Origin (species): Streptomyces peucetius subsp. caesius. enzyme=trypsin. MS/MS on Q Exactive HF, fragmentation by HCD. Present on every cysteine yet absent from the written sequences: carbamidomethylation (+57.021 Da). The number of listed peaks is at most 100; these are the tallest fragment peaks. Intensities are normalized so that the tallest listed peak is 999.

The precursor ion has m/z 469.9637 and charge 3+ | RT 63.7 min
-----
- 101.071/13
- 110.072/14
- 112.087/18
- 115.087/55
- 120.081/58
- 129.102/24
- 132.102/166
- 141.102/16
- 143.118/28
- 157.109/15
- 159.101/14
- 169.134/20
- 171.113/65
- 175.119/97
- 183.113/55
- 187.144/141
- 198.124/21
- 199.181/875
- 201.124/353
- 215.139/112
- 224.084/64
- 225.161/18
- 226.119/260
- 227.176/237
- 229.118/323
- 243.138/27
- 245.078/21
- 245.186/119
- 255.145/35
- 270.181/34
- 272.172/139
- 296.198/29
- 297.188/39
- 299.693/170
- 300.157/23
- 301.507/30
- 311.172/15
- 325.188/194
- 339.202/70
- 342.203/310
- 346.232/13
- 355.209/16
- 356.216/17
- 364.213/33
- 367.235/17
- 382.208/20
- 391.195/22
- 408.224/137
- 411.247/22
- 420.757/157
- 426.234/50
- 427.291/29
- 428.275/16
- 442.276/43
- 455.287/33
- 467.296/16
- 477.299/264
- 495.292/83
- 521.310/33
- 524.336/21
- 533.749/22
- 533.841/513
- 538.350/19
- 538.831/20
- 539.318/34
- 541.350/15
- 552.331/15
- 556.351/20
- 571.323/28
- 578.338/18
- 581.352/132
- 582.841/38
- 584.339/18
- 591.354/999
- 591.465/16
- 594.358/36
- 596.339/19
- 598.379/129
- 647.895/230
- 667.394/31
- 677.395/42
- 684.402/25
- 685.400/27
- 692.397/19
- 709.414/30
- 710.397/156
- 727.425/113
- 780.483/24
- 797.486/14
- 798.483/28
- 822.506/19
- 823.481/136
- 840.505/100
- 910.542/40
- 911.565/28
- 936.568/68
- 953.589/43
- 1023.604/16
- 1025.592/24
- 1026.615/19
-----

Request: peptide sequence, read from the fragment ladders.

The 3+ precursor ion, m/z 469.9637, has neutral mass 1406.869 Da.

y series, reading in from the C-terminus, initial value water plus a proton (19.018):
y1 175.119: +156.101 = R
y2 272.172: +97.053 = P
y3 428.275: +156.103 = R
y5 598.379: +170.104 = a gap (could be A + V, or G + L/I, in either order)
y6 727.425: +129.046 = E
y7 840.505: +113.080 = L/I
y8 953.589: +113.084 = L/I
Whole peptide (MH+) minus the last y ion: 454.29 = residues not identified by this step

b series (read from the N-terminus; start 1.007, a proton):
b2 227.176: +226.169 = maybe L/I + L/I
b3 342.203: +115.027 = D
b4 455.287: +113.084 = L/I

What the steps support is [gap 226.169]DLLLE[gap 170.104]RPR; they leave the rest open. Leu and Ile weigh the same, so both are written L.

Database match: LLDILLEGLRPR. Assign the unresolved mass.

LL accounts for the 226.169 gap (calc. 226.168).
GL accounts for the 170.104 gap (calc. 170.106).
The whole peptide comes to 1406.861 Da, against 1406.869 measured.

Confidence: almost certain
Fragment matches: 112.087 is imm R-NH3 | 143.118 is internal-GL-CO | 157.109 is y1-H2O | 171.113 is internal-GL | 175.119 is y1 | 199.181 is a2 | 201.124 is internal-LD-CO | 227.176 is b2 | 229.118 is internal-LD | 255.145 is y2-NH3 | 272.172 is y2 | 299.693 is y5^2 | 300.157 is internal-LEG | 342.203 is b3 | 355.209 is y6-H2O^2 | 356.216 is internal-LLE | 364.213 is y6^2 | 411.247 is y3-NH3 | 420.757 is y7^2 | 427.291 is a4 | 428.275 is y3 | 455.287 is b4 | 477.299 is y8^2 | 524.336 is y4-NH3 | 533.841 is y9^2 | 581.352 is y5-NH3 | 582.841 is y10-NH3^2 | 591.354 is y10^2 | 598.379 is y5 | 647.895 is y11^2 | 709.414 is y6-H2O | 710.397 is y6-NH3 | 727.425 is y6 | 823.481 is y7-NH3 | 840.505 is y7 | 936.568 is y8-NH3 | 953.589 is y8